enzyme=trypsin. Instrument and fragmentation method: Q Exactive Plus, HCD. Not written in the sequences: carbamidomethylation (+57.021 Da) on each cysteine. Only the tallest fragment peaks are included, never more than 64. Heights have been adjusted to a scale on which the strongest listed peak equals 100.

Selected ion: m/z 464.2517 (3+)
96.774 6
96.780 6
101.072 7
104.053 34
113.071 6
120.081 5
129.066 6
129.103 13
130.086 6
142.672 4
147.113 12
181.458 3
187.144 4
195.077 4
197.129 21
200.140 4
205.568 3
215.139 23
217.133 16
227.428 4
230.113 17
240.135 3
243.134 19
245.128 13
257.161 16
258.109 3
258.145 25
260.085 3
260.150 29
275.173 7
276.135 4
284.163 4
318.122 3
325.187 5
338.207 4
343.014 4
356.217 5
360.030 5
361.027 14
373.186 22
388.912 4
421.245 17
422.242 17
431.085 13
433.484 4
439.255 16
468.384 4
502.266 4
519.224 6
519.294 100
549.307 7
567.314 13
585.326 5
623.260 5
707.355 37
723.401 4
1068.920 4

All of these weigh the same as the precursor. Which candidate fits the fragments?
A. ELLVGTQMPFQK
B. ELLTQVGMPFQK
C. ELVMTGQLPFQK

(B)
Matched b and y ions stand at 7 for A, 9 for B and 6 for C.

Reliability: firm, 99%
Annotation: y1 at 147.113; y2 at 275.173; y3 at 422.242; y4 at 519.294; y4++ at 260.150; y6 at 707.355; b2 at 243.134; b3 at 356.217; b5 at 585.326; y1-H2O at 129.103; y1-NH3 at 130.086; y2-H2O at 257.161; y2-NH3 at 258.145; y4-NH3 at 502.266; b3-H2O at 338.207; b4-H2O at 439.255; b5-H2O at 567.314; b7-H2O at 723.401; a2 at 215.139; PF-CO internal at 217.133; TQ internal at 230.113; PF internal at 245.128; FQ internal at 276.135; PFQ internal at 373.186; immonium Q at 101.072; immonium M at 104.053; immonium F at 120.081